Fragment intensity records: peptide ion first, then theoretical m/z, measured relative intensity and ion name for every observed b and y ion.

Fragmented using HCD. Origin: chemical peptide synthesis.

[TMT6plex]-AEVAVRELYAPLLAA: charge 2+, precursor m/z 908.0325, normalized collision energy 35
161.092 [5] [y2]
274.176 [4] [y3]
301.207 [9] [b1]
430.250 [16] [b2]
484.313 [5] [y5]
492.787 [6] [b7^2]
529.318 [7] [b3]
549.329 [7] [b8^2]
555.350 [2] [y6]
600.355 [9] [b4]
630.861 [25] [b9^2]
666.380 [44] [b10^2]
693.411 [2] [y13^2]
699.424 [7] [b5]
714.906 [57] [b11^2]
771.448 [100] [b12^2]
827.990 [58] [b13^2]
855.525 [2] [b6]
863.509 [25] [b14^2]
984.568 [2] [b7]
1097.652 [3] [b8]
1116.641 [1] [y10]
1215.710 [3] [y11]
1260.715 [8] [b9]
1286.747 [4] [y12]
1331.752 [16] [b10]
1385.815 [7] [y13]
1514.858 [9] [y14]
1541.889 [8] [b12]

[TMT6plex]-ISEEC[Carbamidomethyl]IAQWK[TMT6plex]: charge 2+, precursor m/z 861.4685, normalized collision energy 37
343.254 [71] [b1]
376.276 [91] [y1]
430.286 [34] [b2]
559.329 [45] [b3]
562.355 [92] [y2]
688.371 [57] [b4]
690.414 [42] [y3]
761.451 [57] [y4]
848.402 [100] [b5]
874.535 [14] [y5]
961.486 [48] [b6]
1032.523 [52] [b7]
1034.565 [16] [y6]
1160.582 [36] [b8]
1163.608 [9] [y7]
1292.651 [4] [y8]
1346.661 [5] [b9]
1379.683 [20] [y9]

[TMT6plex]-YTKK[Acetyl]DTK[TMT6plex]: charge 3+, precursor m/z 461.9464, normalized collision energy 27
239.165 [3] [y2^2]
311.692 [2] [b3^2]
376.276 [38] [y1]
381.732 [35] [y4^2]
396.744 [31] [b4^2]
454.258 [50] [b5^2]
477.323 [100] [y2]
504.782 [6] [b6^2]
592.350 [89] [y3]
622.376 [28] [b3]
762.456 [16] [y4]

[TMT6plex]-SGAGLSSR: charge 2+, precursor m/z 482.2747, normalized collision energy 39
175.119 [91] [y1]
262.151 [11] [y2]
317.202 [21] [b1]
349.183 [11] [y3]
374.224 [17] [b2]
445.261 [29] [b3]
502.282 [100] [b4]
519.289 [15] [y5]
590.326 [10] [y6]
615.366 [72] [b5]
647.347 [27] [y7]
702.398 [48] [b6]
789.430 [20] [b7]

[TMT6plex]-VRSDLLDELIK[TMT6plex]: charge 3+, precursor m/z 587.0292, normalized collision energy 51
243.174 [13] [b2^2]
286.690 [4] [b3^2]
329.239 [12] [b1]
344.203 [100] [b4^2]
376.276 [47] [y1]
400.745 [7] [b5^2]
457.287 [6] [b6^2]
485.340 [3] [b2]
489.360 [22] [y2]
514.801 [32] [b7^2]
572.372 [2] [b3]
579.322 [4] [b8^2]
602.444 [5] [y3]
687.399 [21] [b4]
731.486 [3] [y4]
800.483 [4] [b5]
846.513 [1] [y5]
913.567 [2] [b6]
1028.594 [15] [b7]
1157.636 [2] [b8]

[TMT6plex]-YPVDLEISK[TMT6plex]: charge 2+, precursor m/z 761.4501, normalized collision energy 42
376.276 [34] [y1]
393.234 [100] [b1]
463.308 [64] [y2]
490.286 [9] [b2]
576.392 [35] [y3]
589.355 [11] [b3]
704.382 [48] [b4]
705.434 [26] [y4]
817.466 [9] [b5]
818.518 [31] [y5]
933.545 [16] [y6]
946.508 [16] [b6]
1032.614 [6] [y7]
1059.592 [4] [b7]
1129.667 [26] [y8]

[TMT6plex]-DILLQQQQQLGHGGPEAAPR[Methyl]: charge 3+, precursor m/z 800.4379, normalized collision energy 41
189.135 [11] [y1]
286.187 [15] [y2]
345.197 [40] [b1]
357.224 [6] [y3]
428.262 [19] [y4]
453.233 [10] [y9^2]
458.281 [53] [b2]
481.744 [2] [y10^2]
538.286 [1] [y11^2]
557.304 [2] [y5]
571.365 [100] [b3]
654.357 [11] [y6]
684.449 [69] [b4]
711.378 [14] [y7]
768.400 [40] [y8]
812.508 [36] [b5]
905.459 [9] [y9]
940.567 [12] [b6]
962.480 [20] [y10]
1068.625 [6] [b7]
1075.564 [8] [y11]
1196.684 [3] [b8]
1203.623 [4] [y12]
1324.742 [2] [b9]
1331.682 [2] [y13]
1459.740 [1] [y14]

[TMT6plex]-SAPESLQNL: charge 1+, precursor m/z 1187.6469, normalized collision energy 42
132.102 [1] [y1]
246.145 [1] [y2]
317.202 [100] [b1]
388.239 [67] [b2]
485.292 [5] [b3]
614.335 [34] [b4]
701.367 [22] [b5]
814.451 [4] [b6]
942.509 [2] [b7]

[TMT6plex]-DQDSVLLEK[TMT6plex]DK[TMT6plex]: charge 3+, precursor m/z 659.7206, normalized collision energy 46
345.197 [59] [b1]
376.276 [64] [y1]
424.784 [3] [y3^2]
473.256 [17] [b2]
489.305 [3] [y4^2]
491.303 [22] [y2]
545.847 [2] [y5^2]
588.283 [100] [b3]
675.315 [71] [b4]
695.440 [3] [y8^2]
774.383 [48] [b5]
801.443 [3] [b10^2]
848.561 [5] [y3]
887.467 [32] [b6]
977.603 [5] [y4]
1000.551 [7] [b7]
1090.687 [5] [y5]
1129.594 [8] [b8]
1203.771 [2] [y6]

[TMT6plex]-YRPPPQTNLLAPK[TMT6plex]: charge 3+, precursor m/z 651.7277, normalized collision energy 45
237.168 [12] [y2^2]
275.171 [3] [b2^2]
323.697 [3] [b3^2]
329.228 [1] [y4^2]
372.224 [7] [b4^2]
376.276 [61] [y1]
393.234 [10] [b1]
420.750 [11] [b5^2]
473.328 [100] [y2]
484.779 [14] [b6^2]
535.303 [14] [b7^2]
544.366 [24] [y3]
549.335 [15] [b2]
592.325 [55] [b8^2]
648.867 [9] [b9^2]
654.398 [3] [y10^2]
657.450 [8] [y4]
705.409 [3] [b10^2]
770.534 [2] [y5]
789.454 [1] [b12^2]
968.552 [5] [b6]
1069.599 [2] [b7]
1183.642 [12] [b8]
1296.726 [3] [b9]

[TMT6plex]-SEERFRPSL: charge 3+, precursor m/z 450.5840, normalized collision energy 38
132.102 [15] [y1]
219.134 [6] [y2]
316.187 [19] [y3]
317.202 [31] [b1]
366.198 [30] [b4^2]
388.232 [20] [y6^2]
439.732 [9] [b5^2]
446.245 [100] [b2]
452.754 [69] [y7^2]
472.288 [12] [y4]
517.275 [4] [y8^2]
517.783 [6] [b6^2]
566.309 [2] [b7^2]
575.287 [17] [b3]
609.825 [1] [b8^2]
619.356 [28] [y5]
878.457 [2] [b5]